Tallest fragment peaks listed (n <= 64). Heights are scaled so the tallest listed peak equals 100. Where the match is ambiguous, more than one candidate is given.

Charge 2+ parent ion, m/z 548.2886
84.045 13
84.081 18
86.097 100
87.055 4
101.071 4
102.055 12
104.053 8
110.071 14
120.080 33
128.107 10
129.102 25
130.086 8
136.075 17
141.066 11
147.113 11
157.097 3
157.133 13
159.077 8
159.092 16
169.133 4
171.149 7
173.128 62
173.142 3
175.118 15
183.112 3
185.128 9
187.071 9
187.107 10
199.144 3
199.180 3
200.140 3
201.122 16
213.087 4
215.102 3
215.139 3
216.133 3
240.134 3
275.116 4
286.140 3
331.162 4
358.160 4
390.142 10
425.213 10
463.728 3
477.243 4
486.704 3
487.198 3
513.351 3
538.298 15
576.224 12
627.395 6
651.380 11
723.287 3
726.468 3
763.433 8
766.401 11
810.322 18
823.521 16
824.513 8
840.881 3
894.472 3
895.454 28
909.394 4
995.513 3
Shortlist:
1. SIEDIIYSR - 0.99
Modified residues: none | Formula: C48H78N12O17 | Precursor error: +1.7 ppm | Explained intensity: 46% | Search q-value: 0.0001 | Source protein: Protein rogdi (MEDL_48751, A0A8S3TY32) | Position in protein: 133-141 | Species: Mytilus edulis | Neutral mass: 1094.563 Da | Stretches of unproven order: S1-I2, Y7-S8
What each peak is: immonium E-18 = 84.045, immonium L/I = 86.097, immonium E = 102.055, immonium Y = 136.075, a2 = 173.128, y1 = 175.118, b2-18 = 183.112, b2 = 201.122, int. IED = 358.160, y3 = 425.213, y4 = 538.298, y5 = 651.380, y6 = 766.401, y7 = 895.454

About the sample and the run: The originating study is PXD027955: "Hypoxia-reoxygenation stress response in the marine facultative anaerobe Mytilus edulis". Sample species: Mytilus edulis. The sample: material: digestive gland mitochondria; extract: phosphoprotein enrichment; treatment: hypoxia-reoxygenation (10 min anoxia, 15 min reoxygenation). Enzymatic digestion was performed using trypsin. Instrument of acquisition: Q Exactive.